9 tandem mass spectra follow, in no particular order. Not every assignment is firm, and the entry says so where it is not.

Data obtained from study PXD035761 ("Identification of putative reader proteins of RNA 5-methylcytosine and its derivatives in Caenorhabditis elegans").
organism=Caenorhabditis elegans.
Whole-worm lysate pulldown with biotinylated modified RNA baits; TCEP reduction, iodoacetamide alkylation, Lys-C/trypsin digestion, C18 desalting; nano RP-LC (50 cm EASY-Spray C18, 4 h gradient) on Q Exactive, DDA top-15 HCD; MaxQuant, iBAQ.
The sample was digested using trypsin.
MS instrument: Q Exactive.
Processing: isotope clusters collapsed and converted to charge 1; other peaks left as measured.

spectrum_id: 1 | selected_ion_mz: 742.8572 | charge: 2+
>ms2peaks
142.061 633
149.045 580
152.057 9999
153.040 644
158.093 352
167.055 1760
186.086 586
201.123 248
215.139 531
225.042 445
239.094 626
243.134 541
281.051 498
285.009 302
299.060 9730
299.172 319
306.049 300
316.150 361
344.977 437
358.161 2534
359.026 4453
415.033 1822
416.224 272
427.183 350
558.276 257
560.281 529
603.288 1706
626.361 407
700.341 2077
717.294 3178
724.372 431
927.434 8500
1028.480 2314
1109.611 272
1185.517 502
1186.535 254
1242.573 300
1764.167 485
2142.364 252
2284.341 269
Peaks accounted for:
* 158.09 = y1-NH3
* 215.14 = a2
* 243.13 = b2
* 316.15 = DVT internal
* 358.16 = b3
* 558.28 = b5
* 717.29 = y6
* 927.43 = y8
* 1028.48 = y9
* 1242.57 = y11
Possible peptides:
1. IEDVTPIPSD(-18.01)C(+57.02)TR (confidence 0.30)
2. IEDVTPIPS(-18.01)DC(+57.02)TR (confidence 0.05)
The site of the modification is ambiguous.

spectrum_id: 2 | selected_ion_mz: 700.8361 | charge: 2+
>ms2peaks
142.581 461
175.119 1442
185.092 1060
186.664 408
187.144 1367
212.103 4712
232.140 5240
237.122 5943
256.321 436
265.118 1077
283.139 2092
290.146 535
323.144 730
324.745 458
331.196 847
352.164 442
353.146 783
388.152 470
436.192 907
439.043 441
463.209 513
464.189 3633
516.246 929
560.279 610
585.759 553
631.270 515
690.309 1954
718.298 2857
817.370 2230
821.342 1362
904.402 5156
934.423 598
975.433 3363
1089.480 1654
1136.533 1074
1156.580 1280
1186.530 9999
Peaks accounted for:
* 175.12 = y1
* 187.14 = a2
* 212.10 = PN internal
* 283.14 = PNA internal
* 290.15 = y2
* 516.25 = y4
* 631.27 = y5
* 718.30 = y6
* 817.37 = y7
* 904.40 = y8
* 975.43 = y9
* 1089.48 = y10
* 1186.53 = y11
Possible peptides:
1. LTPNASVSS(+27.99)PEDR (confidence 0.80)
2. LTPNASVS(+27.99)SPEDR (confidence 0.05)
The site of the modification is ambiguous.
Protein: Trifunctional enzyme subunit alpha, mitochondrial (ech-1.2, Q9GYT0)

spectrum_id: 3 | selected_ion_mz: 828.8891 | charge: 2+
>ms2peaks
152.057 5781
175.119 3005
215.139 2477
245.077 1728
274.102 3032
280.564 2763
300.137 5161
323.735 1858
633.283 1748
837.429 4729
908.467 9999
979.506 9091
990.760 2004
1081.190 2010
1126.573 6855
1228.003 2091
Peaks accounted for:
* 175.12 = y1
* 245.08 = DE internal
* 274.10 = b3
* 837.43 = y6
* 908.47 = y7
* 979.51 = y8
* 1126.57 = y9
Possible peptides:
1. ASDEQFAAFQ(+0.98)IIC(+57.02)R (confidence 0.85)
Elemental formula: C72H109N19O24S
Mass error: +1.4 ppm
Intensity explained: 60%
Protein: Nucleic acid-binding, OB-fold protein (CELE_D1007.8, Q9TXQ8)

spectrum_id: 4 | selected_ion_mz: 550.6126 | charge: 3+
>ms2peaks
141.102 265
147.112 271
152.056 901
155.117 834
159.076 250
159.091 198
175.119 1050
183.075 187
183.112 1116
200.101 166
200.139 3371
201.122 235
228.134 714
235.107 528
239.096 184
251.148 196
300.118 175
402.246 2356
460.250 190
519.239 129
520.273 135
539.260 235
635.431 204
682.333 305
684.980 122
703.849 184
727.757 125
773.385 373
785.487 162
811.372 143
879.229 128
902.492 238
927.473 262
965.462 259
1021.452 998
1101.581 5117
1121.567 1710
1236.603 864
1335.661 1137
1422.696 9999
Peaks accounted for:
* 175.12 = y1
* 183.11 = LS-H2O internal
* 200.14 = a2
* 201.12 = LS internal
* 228.13 = b2
* 402.25 = y3
* 965.46 = y8
* 1121.57 = y9
* 1236.60 = y10
* 1335.66 = y11
* 1422.70 = y12
Possible peptides:
1. NLSVDRPSYTN(+0.98)LNR (confidence 0.95)
Elemental formula: C69H112N22O25
Mass error: -0.6 ppm
Intensity explained: 63%
Protein: Tubulin alpha chain (tba-1, H2L2E8)

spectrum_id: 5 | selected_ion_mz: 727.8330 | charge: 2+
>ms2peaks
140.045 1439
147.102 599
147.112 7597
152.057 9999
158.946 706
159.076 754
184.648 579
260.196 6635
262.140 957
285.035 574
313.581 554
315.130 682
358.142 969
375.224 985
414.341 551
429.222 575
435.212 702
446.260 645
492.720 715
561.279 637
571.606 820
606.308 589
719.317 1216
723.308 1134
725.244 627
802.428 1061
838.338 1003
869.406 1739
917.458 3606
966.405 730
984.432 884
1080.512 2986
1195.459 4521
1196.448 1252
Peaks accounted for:
* 147.11 = y1
* 260.20 = y2
* 358.14 = b3
* 375.22 = y3
* 435.21 = y7++
* 492.72 = y8++
* 719.32 = precursor-NH3++
* 723.31 = b6
* 869.41 = y7
* 966.41 = b8
* 984.43 = y8
* 1080.51 = y9-NH3
* 1195.46 = b10
Possible peptides:
1. C(+39.99)TIIDHNENDLK (confidence 0.70)

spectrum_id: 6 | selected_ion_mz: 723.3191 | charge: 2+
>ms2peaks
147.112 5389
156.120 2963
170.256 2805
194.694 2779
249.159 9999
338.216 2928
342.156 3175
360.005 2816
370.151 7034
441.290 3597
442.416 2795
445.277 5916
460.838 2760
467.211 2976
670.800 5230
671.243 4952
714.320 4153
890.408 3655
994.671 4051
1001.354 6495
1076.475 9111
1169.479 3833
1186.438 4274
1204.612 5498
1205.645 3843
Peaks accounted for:
* 147.11 = y1
* 342.16 = a3
* 370.15 = b3
* 445.28 = y4
* 671.24 = b6
* 714.32 = precursor-H2O++
* 890.41 = y8
* 1001.35 = b9
* 1076.48 = y10
* 1186.44 = b11
Possible peptides:
1. (+27.99)-GFHGEDQSDANLK (confidence 0.80)

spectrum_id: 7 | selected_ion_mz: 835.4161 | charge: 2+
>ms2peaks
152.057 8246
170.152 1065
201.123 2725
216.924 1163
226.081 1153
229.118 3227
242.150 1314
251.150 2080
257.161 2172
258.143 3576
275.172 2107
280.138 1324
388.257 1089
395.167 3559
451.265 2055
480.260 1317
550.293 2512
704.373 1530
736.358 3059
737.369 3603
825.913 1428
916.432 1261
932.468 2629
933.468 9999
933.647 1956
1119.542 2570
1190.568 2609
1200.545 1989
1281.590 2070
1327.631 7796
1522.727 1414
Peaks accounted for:
* 201.12 = a2
* 229.12 = b2
* 257.16 = y2-H2O
* 258.14 = y2-NH3
* 275.17 = y2
* 280.14 = HAA internal
* 388.26 = y3
* 395.17 = HAAD internal
* 550.29 = b5
* 704.37 = y6
* 736.36 = b7
* 825.91 = precursor-NH3++
* 932.47 = y8
* 933.47 = y8 13C
Possible peptides:
1. EVLHAADPMANMIQK selected as M+2 (confidence 0.75)
2. EVLHAADPMAN(+0.98)MIQK selected as M+1 (confidence 0.05)
The extra dalton could be deamidation or an isotope peak.
Protein: BUD13 homolog (bud-13, P30640)

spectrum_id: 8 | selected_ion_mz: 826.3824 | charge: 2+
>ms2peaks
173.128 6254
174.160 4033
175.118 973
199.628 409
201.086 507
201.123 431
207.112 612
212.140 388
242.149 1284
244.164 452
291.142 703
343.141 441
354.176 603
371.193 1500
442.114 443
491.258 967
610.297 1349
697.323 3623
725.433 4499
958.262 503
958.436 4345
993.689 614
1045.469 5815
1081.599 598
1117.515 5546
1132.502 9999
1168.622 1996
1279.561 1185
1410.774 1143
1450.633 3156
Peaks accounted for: nothing assigned
Possible peptides: unidentified

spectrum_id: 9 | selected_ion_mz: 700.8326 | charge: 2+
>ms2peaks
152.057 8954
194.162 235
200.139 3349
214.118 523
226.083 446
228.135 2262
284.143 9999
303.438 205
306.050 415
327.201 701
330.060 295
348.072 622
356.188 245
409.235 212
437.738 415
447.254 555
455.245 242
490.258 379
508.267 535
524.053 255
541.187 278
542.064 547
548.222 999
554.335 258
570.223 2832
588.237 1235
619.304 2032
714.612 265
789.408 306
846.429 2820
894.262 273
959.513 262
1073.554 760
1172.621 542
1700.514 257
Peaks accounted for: nothing assigned
Possible peptides: no peptide assigned